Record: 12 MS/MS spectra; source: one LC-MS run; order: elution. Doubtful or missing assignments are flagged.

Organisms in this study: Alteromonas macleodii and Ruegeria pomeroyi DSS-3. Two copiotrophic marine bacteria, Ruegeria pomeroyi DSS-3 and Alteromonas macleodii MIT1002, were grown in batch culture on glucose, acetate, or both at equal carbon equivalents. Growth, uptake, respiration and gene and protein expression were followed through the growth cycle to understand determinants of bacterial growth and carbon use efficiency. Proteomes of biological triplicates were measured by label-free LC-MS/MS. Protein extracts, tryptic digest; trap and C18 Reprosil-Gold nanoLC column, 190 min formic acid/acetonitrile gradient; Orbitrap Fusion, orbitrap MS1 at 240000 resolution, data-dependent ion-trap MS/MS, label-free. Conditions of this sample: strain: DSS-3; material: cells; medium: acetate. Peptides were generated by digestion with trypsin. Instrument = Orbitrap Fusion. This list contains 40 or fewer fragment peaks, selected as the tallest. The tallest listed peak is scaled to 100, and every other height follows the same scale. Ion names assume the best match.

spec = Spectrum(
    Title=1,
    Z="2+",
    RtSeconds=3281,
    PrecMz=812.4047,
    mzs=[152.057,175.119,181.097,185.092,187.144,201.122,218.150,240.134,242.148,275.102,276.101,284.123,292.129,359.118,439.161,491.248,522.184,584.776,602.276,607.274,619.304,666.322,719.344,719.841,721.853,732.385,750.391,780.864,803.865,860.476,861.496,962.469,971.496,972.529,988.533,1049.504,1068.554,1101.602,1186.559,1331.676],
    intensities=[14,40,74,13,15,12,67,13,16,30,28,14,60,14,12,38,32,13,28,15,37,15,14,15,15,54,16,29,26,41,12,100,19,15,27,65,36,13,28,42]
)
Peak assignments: y2 = 218.150, y5 = 491.248, y6 = 619.304, y7 = 732.385, y8 = 860.476, y9 = 988.533, y12 = 1331.676, b2 = 292.129, b4 = 522.184, y2-17 = 201.122, y6-17 = 602.276, y13-17^2 = 721.853, b2-17 = 275.102, int IQ = 242.148, int QDD = 359.118
Match: YQDDIQKLQGSEAK selected as M+1 [0.99]
Molecular formula: C69H111N19O26
Protein match: AAA+ ATPase domain-containing protein (SPO2646, Q5LQ50)
Protein's organism: Ruegeria pomeroyi
Order not shown by the fragments: Y1-Q2, G10-E12, A13-K14

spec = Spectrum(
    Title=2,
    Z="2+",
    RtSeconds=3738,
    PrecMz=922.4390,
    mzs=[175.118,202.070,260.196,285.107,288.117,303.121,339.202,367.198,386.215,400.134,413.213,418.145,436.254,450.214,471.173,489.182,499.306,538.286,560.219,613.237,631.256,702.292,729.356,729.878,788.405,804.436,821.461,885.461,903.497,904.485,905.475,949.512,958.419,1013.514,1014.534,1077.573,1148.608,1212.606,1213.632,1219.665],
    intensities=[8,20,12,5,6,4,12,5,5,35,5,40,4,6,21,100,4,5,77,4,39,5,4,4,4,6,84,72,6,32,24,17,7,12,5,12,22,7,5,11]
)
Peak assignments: y1 = 175.118, y3 = 450.214, y6 = 788.405, y7 = 885.461, y8 = 1013.514, y10 = 1212.606, y3-64 = 386.215, y7-64 = 821.461, y8-64 = 949.512, y9-64 = 1077.573, y10-64 = 1148.608
Match: AETDAAAAQQPPQIQM(ox)R selected as M+2 [0.45]; AETDAAAAQ(deam)QPPQIQM(ox)R selected as M+1 [0.20]
Deamidation and a 13C precursor both add about 1 Da.

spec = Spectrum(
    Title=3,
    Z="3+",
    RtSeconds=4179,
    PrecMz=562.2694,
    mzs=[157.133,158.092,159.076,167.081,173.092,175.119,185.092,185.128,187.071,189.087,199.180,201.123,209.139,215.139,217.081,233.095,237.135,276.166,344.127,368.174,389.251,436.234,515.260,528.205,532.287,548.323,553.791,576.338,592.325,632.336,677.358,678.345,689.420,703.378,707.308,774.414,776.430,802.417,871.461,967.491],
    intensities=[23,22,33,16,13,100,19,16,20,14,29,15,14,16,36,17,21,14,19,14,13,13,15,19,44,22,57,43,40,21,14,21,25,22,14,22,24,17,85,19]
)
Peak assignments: y1 = 175.119, y3 = 389.251, y5 = 632.336, y6 = 703.378, y7 = 774.414, y8 = 871.461, y8^2 = 436.234, b2 = 187.071, y1-17 = 158.092, a2 = 159.076, int MVH = 368.174, int C(cam)MVH = 528.205
Match: GEC(cam)MVHVPAANETLR selected as M+1 [0.99]
Molecular formula: C69H114N22O23S2
Protein match: Transcriptional regulator, AraC family (SPO0258, Q5LX50)
Protein's organism: Ruegeria pomeroyi
Order not shown by the fragments: G1-E2, C3-V7, N11-E12, T13-L14

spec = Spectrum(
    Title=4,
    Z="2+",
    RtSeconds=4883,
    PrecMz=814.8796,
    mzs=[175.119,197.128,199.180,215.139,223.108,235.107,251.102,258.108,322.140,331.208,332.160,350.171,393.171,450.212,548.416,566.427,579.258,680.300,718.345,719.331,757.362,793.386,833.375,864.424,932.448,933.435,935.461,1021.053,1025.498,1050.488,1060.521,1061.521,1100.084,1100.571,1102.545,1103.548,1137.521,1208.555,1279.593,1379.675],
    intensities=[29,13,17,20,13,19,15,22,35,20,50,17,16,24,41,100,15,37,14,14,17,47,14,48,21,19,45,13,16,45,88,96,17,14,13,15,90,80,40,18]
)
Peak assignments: y1 = 175.119, y4 = 450.212, y5 = 579.258, y6 = 680.300, y7 = 793.386, y8 = 864.424, y9 = 935.461, y10 = 1050.488, y11 = 1137.521, y12 = 1208.555, y13 = 1279.593, b3 = 350.171, b3-18 = 332.160, int LT-18 = 197.128, int LT = 215.139, int SY-28 = 223.108, int YA = 235.107, int SY = 251.102, int DAA = 258.108, int SYA = 322.140
Match: VSYAASDAALTEACTR [0.99]
Molecular formula: C67H109N19O26S
Error: -4.0 ppm
Protein match: Aminotransferase (aspC-2, Q5LTZ6)
Protein's organism: Ruegeria pomeroyi
Order not shown by the fragments: V1-Y3, A13-T15

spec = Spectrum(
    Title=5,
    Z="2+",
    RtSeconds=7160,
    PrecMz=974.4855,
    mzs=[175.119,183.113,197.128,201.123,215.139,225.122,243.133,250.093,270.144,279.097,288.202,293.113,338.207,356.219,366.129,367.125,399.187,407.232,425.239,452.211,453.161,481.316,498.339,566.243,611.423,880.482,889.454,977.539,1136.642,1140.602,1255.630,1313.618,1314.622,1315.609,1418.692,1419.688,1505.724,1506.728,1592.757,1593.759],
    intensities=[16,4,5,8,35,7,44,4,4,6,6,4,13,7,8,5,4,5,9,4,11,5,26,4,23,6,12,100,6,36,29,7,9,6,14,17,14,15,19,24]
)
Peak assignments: y1 = 175.119, y2 = 288.202, y4 = 498.339, y5 = 611.423, y8 = 880.482, y9 = 977.539, y10 = 1140.602, y11 = 1255.630, y12 = 1418.692, y13 = 1505.724, y14 = 1592.757, b2 = 243.133, b3 = 356.219, y4-17 = 481.316, b2-18 = 225.122, b3-18 = 338.207, b4-18 = 425.239, a2 = 215.139, int LS-18 = 183.113, int LS = 201.123, int YD = 279.097, int SYD = 366.129, int PGD(-h2o)D = 367.125, int SSYD = 453.161, y12 M+1 = 1419.688, y13 M+1 = 1506.728, y14 M+1 = 1593.759
Match: ELLSSYDYPGD(-h2o)DIPIIR [0.45]; ELLSSYDYPGDD(-h2o)IPIIR [0.45]
The doubt is over which residue is modified.
Protein match: Elongation factor Tu (tuf1, Q5LMR5)
Protein's organism: Ruegeria pomeroyi

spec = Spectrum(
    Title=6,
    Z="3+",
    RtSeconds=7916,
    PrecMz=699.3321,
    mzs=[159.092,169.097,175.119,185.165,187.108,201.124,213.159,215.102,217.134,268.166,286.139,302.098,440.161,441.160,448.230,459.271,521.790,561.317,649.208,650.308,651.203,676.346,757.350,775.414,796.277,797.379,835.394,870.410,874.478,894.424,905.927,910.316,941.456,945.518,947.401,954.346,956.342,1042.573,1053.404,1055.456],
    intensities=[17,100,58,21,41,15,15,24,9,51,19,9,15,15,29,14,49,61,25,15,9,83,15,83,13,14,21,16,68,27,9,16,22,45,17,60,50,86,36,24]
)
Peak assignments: y1 = 175.119, y5 = 650.308, y6 = 797.379, y7 = 894.424, y16^2 = 870.410, y17^2 = 905.927, y18^2 = 941.456, b2 = 215.102, b3 = 286.139, b10 = 947.401, a2 = 187.108, imm W = 159.092
Match: DVAAAGVPEDLAAPFWSMAR plus a sodium ion in place of a proton (+21.982 Da), site not determined [0.40]

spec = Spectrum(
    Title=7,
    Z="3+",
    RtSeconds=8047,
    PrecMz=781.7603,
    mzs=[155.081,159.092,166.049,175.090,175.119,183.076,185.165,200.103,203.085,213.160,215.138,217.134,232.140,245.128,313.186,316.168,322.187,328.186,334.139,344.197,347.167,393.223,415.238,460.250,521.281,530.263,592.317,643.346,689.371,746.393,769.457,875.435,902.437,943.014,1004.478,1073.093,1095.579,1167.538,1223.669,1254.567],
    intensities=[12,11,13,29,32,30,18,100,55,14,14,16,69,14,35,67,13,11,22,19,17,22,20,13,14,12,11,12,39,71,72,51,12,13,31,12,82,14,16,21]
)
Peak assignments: y1 = 175.119, y2 = 232.140, y3 = 347.167, y7 = 769.457, y10 = 1095.579, y11 = 1223.669, b2 = 200.103, b3 = 313.186, b4 = 460.250, b2-17 = 183.076, int IV-28 = 185.165, int IV = 213.160, int TI = 215.138, int VLN(deam) = 328.186, int FDA = 334.139
Match: AQLFTIFDALKPNDPIVLN(deam)GR [0.90]
Molecular formula: C108H171N27O31
Error: -1.9 ppm
Protein match: Thioredoxin (SPO3423, Q5LMY9)
Protein's organism: Ruegeria pomeroyi
Order not shown by the fragments: A1-Q2, T5-L10, P12-D14, P15-L18

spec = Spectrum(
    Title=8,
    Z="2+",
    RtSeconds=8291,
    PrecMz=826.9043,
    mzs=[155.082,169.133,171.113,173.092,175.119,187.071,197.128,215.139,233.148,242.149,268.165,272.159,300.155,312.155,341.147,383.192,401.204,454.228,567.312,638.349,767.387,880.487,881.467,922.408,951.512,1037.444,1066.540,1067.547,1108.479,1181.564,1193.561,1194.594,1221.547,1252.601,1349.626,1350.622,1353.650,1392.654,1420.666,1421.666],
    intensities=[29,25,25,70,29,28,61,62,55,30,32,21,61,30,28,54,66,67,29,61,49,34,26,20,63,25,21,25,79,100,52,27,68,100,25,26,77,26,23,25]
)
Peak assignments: y2 = 233.148, y7 = 767.387, y8 = 880.487, y9 = 951.512, y10 = 1066.540, y11 = 1181.564, y12 = 1252.601, y13 = 1353.650, b2 = 187.071, b3 = 300.155, b4 = 401.204, b10 = 1037.444, b11 = 1108.479, b12 = 1221.547, b13 = 1349.626, b14 = 1420.666, y2-18 = 215.139, b4-18 = 383.192, b5-18 = 454.228, a3 = 272.159, a12 = 1193.561, a14 = 1392.654, int TA-18 = 155.082, int TA = 173.092, int LQ = 242.149, y10 M+1 = 1067.547, b13 M+1 = 1350.622, b14 M+1 = 1421.666
Match: ADLTADDALEALQATL with a sodium ion in place of a proton (+21.982 Da); the site is not settled [0.90]
Protein match: 5'-nucleotidase SurE (surE, Q5LQ08)
Protein's organism: Ruegeria pomeroyi

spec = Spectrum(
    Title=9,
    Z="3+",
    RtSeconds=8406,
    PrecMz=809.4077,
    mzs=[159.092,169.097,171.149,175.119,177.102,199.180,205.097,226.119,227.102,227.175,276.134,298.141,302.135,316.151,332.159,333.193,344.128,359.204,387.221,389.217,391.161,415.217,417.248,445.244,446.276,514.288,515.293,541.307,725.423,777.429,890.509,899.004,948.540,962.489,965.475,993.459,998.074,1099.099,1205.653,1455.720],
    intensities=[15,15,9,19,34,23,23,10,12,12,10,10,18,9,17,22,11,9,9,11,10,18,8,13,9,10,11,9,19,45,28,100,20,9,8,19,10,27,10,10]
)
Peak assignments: y2 = 333.193, y3 = 446.276, y6 = 777.429, y6^2 = 389.217, y7 = 890.509, y10 = 1205.653, b2 = 205.097, b3 = 276.134, b4 = 391.161, b10 = 993.459, a2 = 177.102, a10 = 965.475, int DTV-18 = 298.141, int DTV = 316.151, int PAY = 332.159, int PMD = 344.128, int LPAY = 445.244, imm W = 159.092
Match: GFADLGIAPEPMDTVLPAYLWK plus a sodium ion in place of a proton (+21.982 Da), site not determined [0.40]

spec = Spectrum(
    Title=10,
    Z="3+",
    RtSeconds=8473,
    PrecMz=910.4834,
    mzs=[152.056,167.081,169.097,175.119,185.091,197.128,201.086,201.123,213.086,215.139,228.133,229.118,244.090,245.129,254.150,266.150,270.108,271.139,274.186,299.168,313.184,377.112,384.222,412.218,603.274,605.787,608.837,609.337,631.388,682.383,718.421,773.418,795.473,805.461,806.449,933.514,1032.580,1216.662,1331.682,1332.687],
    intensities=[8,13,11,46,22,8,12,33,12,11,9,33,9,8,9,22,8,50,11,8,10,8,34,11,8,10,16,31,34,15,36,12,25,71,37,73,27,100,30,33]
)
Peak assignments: y1 = 175.119, y2 = 274.186, y5 = 631.388, y6 = 718.421, y7 = 805.461, y8 = 933.514, y9 = 1032.580, y11 = 1216.662, y11^2 = 608.837, y12 = 1331.682, b3 = 271.139, b4 = 384.222, b7 = 682.383, b8 = 795.473, int PS-18 = 167.081, int PS = 185.091, int TL-18 = 197.128, int LD-28 = 201.123, int DP = 213.086, int TL = 215.139, int LN = 228.133, int LD = 229.118, int LNA = 299.168, int AQL = 313.184, int C(cam)DT = 377.112, int PSVQ = 412.218, y11^2 M+1 = 609.337, y12 M+1 = 1332.687
Match: AAQLLNALC(cam)DTLLDPSVQSSPLFVR selected as M+1 [0.99]
Molecular formula: C120H198N32O38S
Protein match: ATPase AAA-type core domain-containing protein (SPOA0082, Q5LLE5)
Protein's organism: Ruegeria pomeroyi
Order not shown by the fragments: A1-Q3, L5-A7, C9-L13, P15-S16, P21-F23

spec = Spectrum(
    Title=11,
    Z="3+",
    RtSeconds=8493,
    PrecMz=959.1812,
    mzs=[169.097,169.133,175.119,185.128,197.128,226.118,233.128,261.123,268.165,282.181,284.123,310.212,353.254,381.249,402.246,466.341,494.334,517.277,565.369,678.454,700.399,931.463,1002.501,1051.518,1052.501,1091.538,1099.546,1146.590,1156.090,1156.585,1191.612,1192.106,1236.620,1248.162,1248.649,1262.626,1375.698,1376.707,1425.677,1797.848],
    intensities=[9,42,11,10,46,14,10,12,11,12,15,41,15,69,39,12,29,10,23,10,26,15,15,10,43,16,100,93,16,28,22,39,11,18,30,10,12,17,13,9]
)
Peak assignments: y1 = 175.119, y3 = 402.246, y4 = 517.277, y9 = 1146.590, y19^2 = 1099.546, y20^2 = 1156.090, y21^2 = 1191.612, b2 = 185.128, b3 = 282.181, b4 = 381.249, b5 = 494.334, b6 = 565.369, b7 = 678.454, a4 = 353.254, a5 = 466.341, int AP = 169.097, int PV-28 = 169.133, int PV = 197.128, int PQ = 226.118, int APV = 268.165, int PVL = 310.212, y20^2 M+1 = 1156.585, y21^2 M+1 = 1192.106
Match: LAPVLALPGATLQAIYDPQQYIDLNR + a sodium ion in place of a proton (+21.982 Da) (site open) [0.25]; LAPVLALPGATLQALYDPQQYIDLNR plus a sodium ion in place of a proton (+21.982 Da), site not determined [0.15]
The I/L forms fit the peaks equally well.

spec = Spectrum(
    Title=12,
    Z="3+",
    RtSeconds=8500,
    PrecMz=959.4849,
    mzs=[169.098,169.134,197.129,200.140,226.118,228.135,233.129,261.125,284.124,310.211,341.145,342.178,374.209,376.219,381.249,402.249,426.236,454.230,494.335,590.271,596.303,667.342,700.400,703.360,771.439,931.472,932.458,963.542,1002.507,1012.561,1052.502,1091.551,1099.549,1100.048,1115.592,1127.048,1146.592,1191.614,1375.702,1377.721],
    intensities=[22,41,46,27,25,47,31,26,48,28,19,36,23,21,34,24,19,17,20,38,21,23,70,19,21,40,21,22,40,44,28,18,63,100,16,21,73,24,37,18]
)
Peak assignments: y4 = 376.219, y8 = 700.400, y9 = 771.439, y10 = 931.472, y11 = 1002.507, y12 = 1115.592, y14 = 1375.702, y22^2 = 1091.551, b5 = 454.230, y2-18 = 200.140, a5 = 426.236, int APG = 226.118, int GAV = 228.135, int PAD = 284.124, int PADG = 341.145, int PYL = 374.209
Match: AVPADGLAAAIEAEVTPYLAC(cam)APGAVASAK and a sodium ion in place of a proton (+21.982 Da), position not fixed by the fragments [0.40]